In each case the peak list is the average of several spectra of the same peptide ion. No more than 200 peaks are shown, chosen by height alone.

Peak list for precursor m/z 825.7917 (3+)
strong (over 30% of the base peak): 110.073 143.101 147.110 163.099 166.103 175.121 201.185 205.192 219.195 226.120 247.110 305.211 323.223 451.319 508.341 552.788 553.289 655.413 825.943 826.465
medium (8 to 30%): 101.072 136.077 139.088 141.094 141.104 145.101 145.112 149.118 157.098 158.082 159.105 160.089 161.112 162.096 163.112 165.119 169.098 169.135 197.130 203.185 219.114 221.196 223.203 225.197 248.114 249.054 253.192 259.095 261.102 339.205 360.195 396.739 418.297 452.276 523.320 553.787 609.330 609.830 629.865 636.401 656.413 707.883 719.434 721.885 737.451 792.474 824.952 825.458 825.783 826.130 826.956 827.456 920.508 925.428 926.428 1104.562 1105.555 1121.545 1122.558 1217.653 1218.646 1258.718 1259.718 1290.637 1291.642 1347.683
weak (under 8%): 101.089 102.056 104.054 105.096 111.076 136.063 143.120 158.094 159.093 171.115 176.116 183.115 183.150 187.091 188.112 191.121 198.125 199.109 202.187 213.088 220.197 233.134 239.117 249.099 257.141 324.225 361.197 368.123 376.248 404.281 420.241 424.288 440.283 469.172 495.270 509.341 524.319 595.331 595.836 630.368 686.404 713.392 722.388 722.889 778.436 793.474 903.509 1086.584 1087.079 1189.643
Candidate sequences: {"[iTRAQ8plex]-FALTHDDLPQLQHFGK[iTRAQ8plex]": "confident"}
Calculated monoisotopic mass: 2474.3532 Da | Explained intensity: 32% | Backbone bonds with an ion: 13 of 15
Ions assigned: [(101.072, "imm. Q"), (110.073, "imm. H"), (111.076, "imm. H 13C"), (305.211, "whole tag"), (339.205, "LPQ internal"), (368.123, "HDD internal"), (396.739, "y4++"), (424.288, "a1"), (451.319, "y1"), (452.276, "b1"), (469.172, "THDD internal"), (495.270, "b6++"), (508.341, "y2"), (509.341, "y2 13C"), (523.320, "b2"), (524.319, "b2 13C"), (552.788, "b7++"), (553.289, "b7++ 13C"), (553.787, "b7++ 13C2"), (609.330, "b8++"), (609.830, "b8++ 13C"), (629.865, "y8++"), (630.368, "y8++ 13C"), (636.401, "b3"), (655.413, "y3"), (656.413, "y3 13C"), (686.404, "y9++"), (719.434, "b4-H2O"), (721.885, "b10++"), (722.388, "b10++ 13C"), (722.889, "b10++ 13C2"), (737.451, "b4"), (778.436, "b11++"), (792.474, "y4"), (793.474, "y4 13C"), (825.783, "p+++"), (826.130, "p+++ 13C"), (903.509, "y5-NH3"), (1104.562, "b7"), (1105.555, "b7 13C"), (1189.643, "a8"), (1217.653, "b8"), (1218.646, "b8 13C"), (1258.718, "y8"), (1259.718, "y8 13C")]

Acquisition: The biological source of the sample is Escherichia coli. Method used for fragmentation: HCD.